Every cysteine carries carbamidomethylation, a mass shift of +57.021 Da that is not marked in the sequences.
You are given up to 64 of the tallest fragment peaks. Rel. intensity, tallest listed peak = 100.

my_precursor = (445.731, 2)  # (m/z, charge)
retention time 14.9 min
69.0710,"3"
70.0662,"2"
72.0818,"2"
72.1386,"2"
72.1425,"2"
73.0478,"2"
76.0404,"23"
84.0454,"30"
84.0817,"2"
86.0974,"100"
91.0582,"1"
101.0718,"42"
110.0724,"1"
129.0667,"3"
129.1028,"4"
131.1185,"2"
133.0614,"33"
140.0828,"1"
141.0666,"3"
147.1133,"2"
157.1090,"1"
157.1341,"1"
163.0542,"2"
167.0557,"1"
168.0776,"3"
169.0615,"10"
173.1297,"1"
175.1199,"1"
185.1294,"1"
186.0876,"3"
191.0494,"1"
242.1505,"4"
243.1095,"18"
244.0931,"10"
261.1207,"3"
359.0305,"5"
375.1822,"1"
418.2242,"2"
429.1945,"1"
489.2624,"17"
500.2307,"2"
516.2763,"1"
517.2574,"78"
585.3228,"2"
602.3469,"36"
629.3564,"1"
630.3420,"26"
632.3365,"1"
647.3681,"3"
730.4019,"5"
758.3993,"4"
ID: RMSAAIQGG (98%)
Calculated monoisotopic mass: 889.4440 Da
Matched intensity: 87%
Source protein: Formate/nitrite transporter family protein (focA, Q1Q1C7)
Residues: 265-273
Measured neutral mass: 889.447 Da
Specificity: one end was not made by the enzyme
Peak assignments:
86.0974 → immonium L/I
517.2574 → b5
101.0718 → immonium Q
602.3469 → a6
133.0614 → y2
84.0454 → immonium Q-NH3
630.3420 → b6
76.0404 → y1
243.1095 → y3-H2O
489.2624 → a5
244.0931 → y3-NH3
730.4019 → a7
758.3993 → b7
242.1505 → int IQ
186.0876 → int QG
261.1207 → y3
500.2307 → b5-NH3
185.1294 → int AI
157.1341 → int AI-CO
375.1822 → b3
516.2763 → y6
429.1945 → b4-NH3

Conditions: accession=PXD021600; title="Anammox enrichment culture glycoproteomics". Species in the dataset: Candidatus Kuenenia stuttgartensis and Candidatus Brocadia sapporoensis. Digestion of the proteins employed trypsin. Run on Q Exactive, fragmented with HCD.